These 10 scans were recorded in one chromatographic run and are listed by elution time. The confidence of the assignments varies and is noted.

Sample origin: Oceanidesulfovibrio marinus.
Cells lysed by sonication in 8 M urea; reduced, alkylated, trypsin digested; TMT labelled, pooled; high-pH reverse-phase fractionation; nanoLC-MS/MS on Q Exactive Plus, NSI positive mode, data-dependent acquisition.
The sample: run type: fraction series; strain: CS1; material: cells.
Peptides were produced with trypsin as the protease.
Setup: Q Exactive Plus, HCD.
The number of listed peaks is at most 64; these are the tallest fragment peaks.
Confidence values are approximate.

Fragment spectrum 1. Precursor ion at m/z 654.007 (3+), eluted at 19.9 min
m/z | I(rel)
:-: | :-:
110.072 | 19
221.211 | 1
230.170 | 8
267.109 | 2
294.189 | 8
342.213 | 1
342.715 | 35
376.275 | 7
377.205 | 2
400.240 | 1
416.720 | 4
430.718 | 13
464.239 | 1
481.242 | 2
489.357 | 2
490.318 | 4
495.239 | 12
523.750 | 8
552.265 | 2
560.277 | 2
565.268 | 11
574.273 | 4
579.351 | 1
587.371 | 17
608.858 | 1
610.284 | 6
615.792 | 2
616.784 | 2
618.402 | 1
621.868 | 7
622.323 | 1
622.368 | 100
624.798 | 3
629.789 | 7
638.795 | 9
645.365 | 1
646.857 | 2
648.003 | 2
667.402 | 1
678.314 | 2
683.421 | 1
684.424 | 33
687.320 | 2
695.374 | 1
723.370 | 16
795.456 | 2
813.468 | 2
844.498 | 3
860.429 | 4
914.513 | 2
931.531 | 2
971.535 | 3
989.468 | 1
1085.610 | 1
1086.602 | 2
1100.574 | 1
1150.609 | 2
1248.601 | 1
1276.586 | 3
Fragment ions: 376.28 = y1, 490.32 = y2, 587.37 = y3, 294.19 = y3^2+, 684.42 = y4, 342.72 = y4^2+, 813.47 = y5, 914.51 = y6, 971.54 = y7, 1100.57 = y8, 610.28 = b3, 723.37 = b4, 860.43 = b5, 430.72 = b5^2+, 989.47 = b6, 495.24 = b6^2+, 523.75 = b7^2+, 574.27 = b8^2+, 1276.59 = b9, 638.80 = b9^2+, 687.32 = b10^2+, 667.40 = y4-17, 795.46 = y5-18, 565.27 = b8-18^2+, 629.79 = b9-18^2+, 678.31 = b10-18^2+, 695.37 = a4, 648.00 = parent-18^3+, 267.11 = internal HE, 110.07 = imm. H, 230.17 = cleaved tag
Best candidate: [TMT6plex]-C[Carbamidomethyl]GYLHEGTEPPNK[TMT6plex]
Reliability: very strong, 99%
PTMs: a TMT 6/10/11-plex tag on the N-terminus, carbamidomethylation on C1 and a TMT 6/10/11-plex tag on K13 | Backbone bonds with an ion: 10 of 12 | Neutral mass: 1958.999 Da

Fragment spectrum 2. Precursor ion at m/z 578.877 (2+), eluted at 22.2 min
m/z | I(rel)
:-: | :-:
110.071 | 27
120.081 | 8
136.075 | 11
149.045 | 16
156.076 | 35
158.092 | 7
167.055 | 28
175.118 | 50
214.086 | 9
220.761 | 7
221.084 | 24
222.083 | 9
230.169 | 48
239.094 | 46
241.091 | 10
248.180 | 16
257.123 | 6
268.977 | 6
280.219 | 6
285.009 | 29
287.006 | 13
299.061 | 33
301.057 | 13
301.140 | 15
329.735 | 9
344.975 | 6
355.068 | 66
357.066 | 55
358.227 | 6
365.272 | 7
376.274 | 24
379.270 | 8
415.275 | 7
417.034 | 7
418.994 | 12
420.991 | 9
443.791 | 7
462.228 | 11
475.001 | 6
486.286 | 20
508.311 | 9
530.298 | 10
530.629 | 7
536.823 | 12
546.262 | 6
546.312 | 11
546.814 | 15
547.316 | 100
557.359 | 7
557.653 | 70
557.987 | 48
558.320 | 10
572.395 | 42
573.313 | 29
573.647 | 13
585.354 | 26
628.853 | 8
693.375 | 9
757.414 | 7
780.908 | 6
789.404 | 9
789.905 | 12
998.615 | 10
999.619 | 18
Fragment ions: 376.27 = y1, 572.40 = y3, 358.23 = b2, 486.29 = b3, 585.35 = b4, 557.36 = a4, 230.17 = cleaved tag
Best candidate: [TMT6plex]-GAQVPVK[TMT6plex]
Reliability: strong, 90%
PTMs: a TMT 6/10/11-plex tag on the N-terminus and a TMT 6/10/11-plex tag on K7 | Backbone bonds with an ion: 4 of 6 | Neutral mass: 1155.739 Da

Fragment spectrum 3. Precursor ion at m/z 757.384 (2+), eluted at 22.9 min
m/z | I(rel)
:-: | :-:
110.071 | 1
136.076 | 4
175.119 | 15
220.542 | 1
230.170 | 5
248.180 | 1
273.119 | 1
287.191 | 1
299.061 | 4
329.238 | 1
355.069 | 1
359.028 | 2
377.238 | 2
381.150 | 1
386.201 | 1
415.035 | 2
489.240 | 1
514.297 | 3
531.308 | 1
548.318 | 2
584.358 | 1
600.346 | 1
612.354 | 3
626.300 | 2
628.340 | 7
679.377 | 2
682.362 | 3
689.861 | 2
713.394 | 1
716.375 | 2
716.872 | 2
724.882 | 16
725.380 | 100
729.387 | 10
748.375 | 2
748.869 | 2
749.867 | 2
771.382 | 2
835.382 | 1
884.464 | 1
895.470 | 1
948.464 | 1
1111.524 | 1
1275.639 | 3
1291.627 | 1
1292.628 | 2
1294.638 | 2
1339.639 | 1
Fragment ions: 175.12 = y1, 679.38 = y5, 287.19 = b1, 835.38 = b6, 948.46 = b7, 1111.52 = b8, 1339.64 = b10, 273.12 = y2-17, 386.20 = y3-17, 771.38 = b6-64, 884.46 = b7-64, 1275.64 = b10-64, 725.38 = parent-64^2+, 748.38 = parent-18^2+, 748.87 = parent-17^2+, 136.08 = imm. Y, 230.17 = cleaved tag
Best candidate: [TMT6plex]-GTGNM[Oxidation]EIYLDR
Reliability: strong, 90%
PTMs: a TMT 6/10/11-plex tag on the N-terminus and oxidation on M5 | Backbone bonds with an ion: 5 of 10 | Neutral mass: 1512.753 Da

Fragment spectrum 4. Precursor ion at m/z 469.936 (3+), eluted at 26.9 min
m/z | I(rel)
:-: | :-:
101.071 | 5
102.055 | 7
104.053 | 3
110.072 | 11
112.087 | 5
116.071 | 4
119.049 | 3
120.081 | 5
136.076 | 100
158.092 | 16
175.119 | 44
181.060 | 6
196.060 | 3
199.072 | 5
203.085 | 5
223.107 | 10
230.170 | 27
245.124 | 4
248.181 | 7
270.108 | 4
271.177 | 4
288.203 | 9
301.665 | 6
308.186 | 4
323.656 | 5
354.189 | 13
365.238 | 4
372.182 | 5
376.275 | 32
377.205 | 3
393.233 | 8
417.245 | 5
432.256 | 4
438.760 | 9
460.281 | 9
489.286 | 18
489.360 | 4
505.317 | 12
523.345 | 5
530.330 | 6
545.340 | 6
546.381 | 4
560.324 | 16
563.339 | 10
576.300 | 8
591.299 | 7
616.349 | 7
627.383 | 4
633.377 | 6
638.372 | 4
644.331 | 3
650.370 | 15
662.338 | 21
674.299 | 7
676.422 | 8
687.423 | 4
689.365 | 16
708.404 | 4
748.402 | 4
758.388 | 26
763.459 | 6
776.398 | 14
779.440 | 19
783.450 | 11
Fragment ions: 376.28 = y1, 505.32 = y2, 633.38 = y3, 591.30 = b3, 662.34 = b4, 616.35 = y3-17, 308.19 = y3-18^2+, 644.33 = b4-18, 101.07 = imm. Q, 102.06 = imm. E, 104.05 = imm. M, 230.17 = cleaved tag
Best candidate: [TMT6plex]-EMTALQEK[TMT6plex]
Reliability: strong, 90%
PTMs: a TMT 6/10/11-plex tag on the N-terminus and a TMT 6/10/11-plex tag on K8 | Backbone bonds with an ion: 5 of 7 | Neutral mass: 1406.786 Da

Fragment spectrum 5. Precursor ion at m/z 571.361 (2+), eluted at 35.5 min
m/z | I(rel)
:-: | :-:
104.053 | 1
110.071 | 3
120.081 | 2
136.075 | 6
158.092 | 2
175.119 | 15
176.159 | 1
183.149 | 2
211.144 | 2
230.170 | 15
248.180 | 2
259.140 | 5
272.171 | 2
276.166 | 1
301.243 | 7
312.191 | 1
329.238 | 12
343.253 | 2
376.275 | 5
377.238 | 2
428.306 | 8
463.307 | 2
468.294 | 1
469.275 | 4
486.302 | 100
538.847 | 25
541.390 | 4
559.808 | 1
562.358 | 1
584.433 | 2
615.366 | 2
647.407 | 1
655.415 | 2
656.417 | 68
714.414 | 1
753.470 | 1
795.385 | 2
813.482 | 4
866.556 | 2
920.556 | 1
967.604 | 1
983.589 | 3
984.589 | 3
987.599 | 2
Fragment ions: 175.12 = y1, 276.17 = y2, 486.30 = y4, 714.41 = y6, 813.48 = y7, 329.24 = b1, 428.31 = b2, 541.39 = b3, 656.42 = b4, 753.47 = b5, 866.56 = b6, 967.60 = b7, 158.09 = y1-17, 259.14 = y2-17, 468.29 = y4-18, 469.28 = y4-17, 301.24 = a1, 562.36 = parent-18^2+, 183.15 = internal PI-28, 211.14 = internal PI, 312.19 = internal PIT, 230.17 = cleaved tag
Best candidate: [TMT6plex]-VVIDPITR
Reliability: very strong, 99%
PTMs: a TMT 6/10/11-plex tag on the N-terminus | Backbone bonds with an ion: 7 of 7 | Neutral mass: 1140.707 Da

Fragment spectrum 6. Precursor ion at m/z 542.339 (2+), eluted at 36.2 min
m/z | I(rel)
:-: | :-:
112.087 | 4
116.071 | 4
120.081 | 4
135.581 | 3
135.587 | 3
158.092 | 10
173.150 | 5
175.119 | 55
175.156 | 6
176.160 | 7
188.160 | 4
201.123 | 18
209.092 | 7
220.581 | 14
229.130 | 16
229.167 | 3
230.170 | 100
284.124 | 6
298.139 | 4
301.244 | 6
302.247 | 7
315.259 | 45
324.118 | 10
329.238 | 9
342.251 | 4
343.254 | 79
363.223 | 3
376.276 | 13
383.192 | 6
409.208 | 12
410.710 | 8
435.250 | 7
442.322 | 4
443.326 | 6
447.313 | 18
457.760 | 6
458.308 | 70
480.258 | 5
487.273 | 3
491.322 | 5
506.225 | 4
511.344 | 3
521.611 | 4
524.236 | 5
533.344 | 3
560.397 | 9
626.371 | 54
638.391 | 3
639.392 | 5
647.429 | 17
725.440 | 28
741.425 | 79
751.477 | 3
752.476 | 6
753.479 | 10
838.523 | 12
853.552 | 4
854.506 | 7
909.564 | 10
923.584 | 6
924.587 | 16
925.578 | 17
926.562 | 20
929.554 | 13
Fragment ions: 175.12 = y1, 458.31 = y4, 741.43 = y7, 343.25 = b1, 511.34 = b3, 626.37 = b4, 725.44 = b5, 838.52 = b6, 909.56 = b7, 158.09 = y1-17, 229.13 = y2-17, 315.26 = a1, 284.12 = internal PAD, 383.19 = internal PADV, 112.09 = imm. R-17, 230.17 = cleaved tag
Best candidate: [TMT6plex]-LPADVLAR
Reliability: very strong, 99%
PTMs: a TMT 6/10/11-plex tag on the N-terminus | Backbone bonds with an ion: 6 of 7 | Neutral mass: 1082.663 Da

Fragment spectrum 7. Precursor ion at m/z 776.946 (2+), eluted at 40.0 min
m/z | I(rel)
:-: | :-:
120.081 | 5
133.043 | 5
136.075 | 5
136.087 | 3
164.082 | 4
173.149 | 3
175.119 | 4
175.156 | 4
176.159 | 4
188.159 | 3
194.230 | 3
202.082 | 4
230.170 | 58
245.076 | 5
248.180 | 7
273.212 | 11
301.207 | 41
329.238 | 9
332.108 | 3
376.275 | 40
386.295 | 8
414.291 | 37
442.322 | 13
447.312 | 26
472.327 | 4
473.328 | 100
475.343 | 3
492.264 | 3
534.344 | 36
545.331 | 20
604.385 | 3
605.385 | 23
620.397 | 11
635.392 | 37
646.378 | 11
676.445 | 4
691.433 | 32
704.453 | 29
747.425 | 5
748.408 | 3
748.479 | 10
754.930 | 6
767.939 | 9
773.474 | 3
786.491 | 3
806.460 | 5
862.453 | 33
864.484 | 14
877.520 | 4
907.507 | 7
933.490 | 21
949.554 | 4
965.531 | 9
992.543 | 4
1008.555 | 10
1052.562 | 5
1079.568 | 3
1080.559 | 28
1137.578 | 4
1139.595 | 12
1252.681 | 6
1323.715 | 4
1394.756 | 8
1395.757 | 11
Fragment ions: 376.28 = y1, 473.33 = y2, 620.40 = y3, 691.43 = y4, 806.46 = y5, 907.51 = y6, 1008.56 = y7, 1139.60 = y8, 1252.68 = y9, 301.21 = b1, 414.29 = b2, 545.33 = b3, 646.38 = b4, 747.43 = b5, 862.45 = b6, 933.49 = b7, 1080.56 = b8, 273.21 = a1, 386.30 = a2, 1052.56 = a8, 767.94 = parent-18^2+, 120.08 = imm. F, 230.17 = cleaved tag
Best candidate: [TMT6plex]-AIMTTDAFPK[TMT6plex]
Reliability: very strong, 99%
PTMs: a TMT 6/10/11-plex tag on the N-terminus and a TMT 6/10/11-plex tag on K10 | Backbone bonds with an ion: 9 of 9 | Neutral mass: 1551.877 Da

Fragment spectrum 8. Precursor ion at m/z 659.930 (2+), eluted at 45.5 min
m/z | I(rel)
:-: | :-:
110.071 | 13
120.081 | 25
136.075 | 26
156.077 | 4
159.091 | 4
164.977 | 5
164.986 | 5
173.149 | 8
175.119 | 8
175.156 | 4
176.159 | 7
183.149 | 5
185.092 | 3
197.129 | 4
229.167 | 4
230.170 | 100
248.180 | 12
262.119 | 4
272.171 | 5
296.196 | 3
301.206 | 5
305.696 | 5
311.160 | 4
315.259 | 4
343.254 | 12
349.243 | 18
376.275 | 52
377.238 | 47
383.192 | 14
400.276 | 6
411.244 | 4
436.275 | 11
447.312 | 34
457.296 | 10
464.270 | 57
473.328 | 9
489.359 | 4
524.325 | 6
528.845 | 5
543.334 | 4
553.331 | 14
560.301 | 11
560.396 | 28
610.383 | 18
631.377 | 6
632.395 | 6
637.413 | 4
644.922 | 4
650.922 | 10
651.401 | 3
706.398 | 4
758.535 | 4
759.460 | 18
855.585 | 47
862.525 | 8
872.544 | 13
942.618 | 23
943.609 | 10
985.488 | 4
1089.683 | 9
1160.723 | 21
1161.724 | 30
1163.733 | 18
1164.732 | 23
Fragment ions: 376.28 = y1, 447.31 = y2, 560.40 = y3, 758.54 = y5, 855.59 = y6, 942.62 = y7, 377.24 = b1, 464.27 = b2, 759.46 = b5, 872.54 = b6, 349.24 = a1, 436.28 = a2, 650.92 = parent-18^2+, 185.09 = internal SP, 197.13 = internal PV, 296.20 = internal PVV, 120.08 = imm. F, 230.17 = cleaved tag
Best candidate: [TMT6plex]-FSPVVLAK[TMT6plex]
Reliability: very strong, 99%
PTMs: a TMT 6/10/11-plex tag on the N-terminus and a TMT 6/10/11-plex tag on K8 | Backbone bonds with an ion: 6 of 7 | Neutral mass: 1317.845 Da

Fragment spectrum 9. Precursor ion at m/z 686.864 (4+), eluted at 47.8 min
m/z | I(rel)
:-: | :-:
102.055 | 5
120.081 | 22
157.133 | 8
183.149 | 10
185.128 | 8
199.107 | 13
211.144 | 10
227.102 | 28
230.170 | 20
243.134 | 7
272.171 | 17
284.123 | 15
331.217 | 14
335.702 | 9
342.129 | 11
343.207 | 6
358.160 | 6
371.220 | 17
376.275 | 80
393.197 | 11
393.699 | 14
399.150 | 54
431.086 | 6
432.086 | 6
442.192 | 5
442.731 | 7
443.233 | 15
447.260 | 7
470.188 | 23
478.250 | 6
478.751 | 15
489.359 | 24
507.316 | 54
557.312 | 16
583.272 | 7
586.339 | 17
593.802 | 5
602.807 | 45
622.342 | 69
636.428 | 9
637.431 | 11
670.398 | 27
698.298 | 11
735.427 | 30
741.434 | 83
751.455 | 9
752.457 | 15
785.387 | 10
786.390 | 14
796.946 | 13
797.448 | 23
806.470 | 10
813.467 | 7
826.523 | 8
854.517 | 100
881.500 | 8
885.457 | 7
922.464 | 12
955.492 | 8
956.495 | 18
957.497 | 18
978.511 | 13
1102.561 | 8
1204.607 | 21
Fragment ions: 922.46 = y8, 586.34 = b4, 813.47 = b6, 957.50 = y18-18^2+, 102.06 = imm. E, 230.17 = cleaved tag
Best candidate: [TMT6plex]-DGAIVQVGAPEDILTNPSTEYVAR
Reliability: weak, 60%
Neutral mass: 2743.427 Da

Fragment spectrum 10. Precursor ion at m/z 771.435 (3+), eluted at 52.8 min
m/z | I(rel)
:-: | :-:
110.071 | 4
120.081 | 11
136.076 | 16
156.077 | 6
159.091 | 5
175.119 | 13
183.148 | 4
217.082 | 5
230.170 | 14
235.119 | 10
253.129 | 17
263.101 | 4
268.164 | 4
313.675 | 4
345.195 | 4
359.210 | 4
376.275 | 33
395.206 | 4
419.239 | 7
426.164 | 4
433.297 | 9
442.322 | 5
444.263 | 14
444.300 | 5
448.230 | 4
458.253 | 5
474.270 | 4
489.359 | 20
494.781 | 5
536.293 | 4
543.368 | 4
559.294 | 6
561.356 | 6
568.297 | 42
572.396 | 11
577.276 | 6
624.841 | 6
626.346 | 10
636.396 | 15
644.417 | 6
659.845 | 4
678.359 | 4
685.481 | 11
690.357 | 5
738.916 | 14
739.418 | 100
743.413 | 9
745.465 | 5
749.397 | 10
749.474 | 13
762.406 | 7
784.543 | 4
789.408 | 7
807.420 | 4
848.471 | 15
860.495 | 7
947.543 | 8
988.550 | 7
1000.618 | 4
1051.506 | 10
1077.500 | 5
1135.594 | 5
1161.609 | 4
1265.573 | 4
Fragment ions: 376.28 = y1, 489.36 = y2, 636.40 = y3, 749.47 = y4, 442.32 = b2, 543.37 = b3, 644.42 = b4, 745.47 = b5, 860.50 = b6, 988.55 = b7, 1135.59 = b8, 572.40 = y3-64, 685.48 = y4-64, 784.54 = y5-64, 1000.62 = y7-64, 230.17 = cleaved tag
Best candidate: [TMT6plex]-VITTTDQM[Oxidation]LSEVIM[Oxidation]LK[TMT6plex]
Reliability: very strong, 99%
PTMs: a TMT 6/10/11-plex tag on the N-terminus, oxidation on M8, oxidation on M14 and a TMT 6/10/11-plex tag on K16 | Backbone bonds with an ion: 11 of 15 | Neutral mass: 2311.283 Da